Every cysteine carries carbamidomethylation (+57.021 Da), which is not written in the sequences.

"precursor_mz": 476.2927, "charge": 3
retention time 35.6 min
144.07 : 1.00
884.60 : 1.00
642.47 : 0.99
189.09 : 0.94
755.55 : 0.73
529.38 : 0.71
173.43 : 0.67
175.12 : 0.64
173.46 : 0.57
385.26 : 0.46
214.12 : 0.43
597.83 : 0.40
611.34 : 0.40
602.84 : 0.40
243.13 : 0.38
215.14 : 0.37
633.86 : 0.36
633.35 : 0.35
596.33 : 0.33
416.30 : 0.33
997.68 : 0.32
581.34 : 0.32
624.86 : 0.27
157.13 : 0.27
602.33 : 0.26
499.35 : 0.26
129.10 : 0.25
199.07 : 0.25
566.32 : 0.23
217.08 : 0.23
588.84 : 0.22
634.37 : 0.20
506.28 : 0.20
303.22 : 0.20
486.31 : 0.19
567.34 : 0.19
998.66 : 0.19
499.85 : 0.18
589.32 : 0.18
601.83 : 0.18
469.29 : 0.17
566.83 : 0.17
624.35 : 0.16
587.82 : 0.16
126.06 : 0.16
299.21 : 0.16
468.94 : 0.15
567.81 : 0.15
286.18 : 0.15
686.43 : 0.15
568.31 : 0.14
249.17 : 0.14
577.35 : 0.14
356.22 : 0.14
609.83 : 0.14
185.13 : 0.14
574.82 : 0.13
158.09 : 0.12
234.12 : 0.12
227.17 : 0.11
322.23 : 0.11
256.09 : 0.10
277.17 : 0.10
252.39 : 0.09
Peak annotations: 175.12 = y1 | 303.22 = y2 | 416.30 = y3 | 529.38 = y4 | 642.47 = y5 | 755.55 = y6 | 884.60 = y7 | 997.68 = y8 | 499.35 = y8 2+ | 217.08 = b2 | 158.09 = y1-NH3 | 286.18 = y2-NH3 | 199.07 = b2-H2O | 256.09 = b3-H2O | 189.09 = a2 | 214.12 = int GGV | 356.22 = int LEI
Call: DTGGVLEILLIKR 99%
Mods: none
Theoretical neutral mass: 1425.8555 Da
Precursor mass error: +0.5 ppm
Bond coverage: 9 of 12
Protein's organism: Fusobacterium nucleatum
Precursor neutral mass: 1425.856 Da

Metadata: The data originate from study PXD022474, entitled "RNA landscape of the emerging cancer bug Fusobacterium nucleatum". Sample organism: Fusobacterium nucleatum subsp. nucleatum ATCC 23726. Recorded for this sample: strain: ATCC 23726. Proteins were proteolysed with trypsin. The spectra come from Orbitrap Fusion, and fragmentation was by HCD.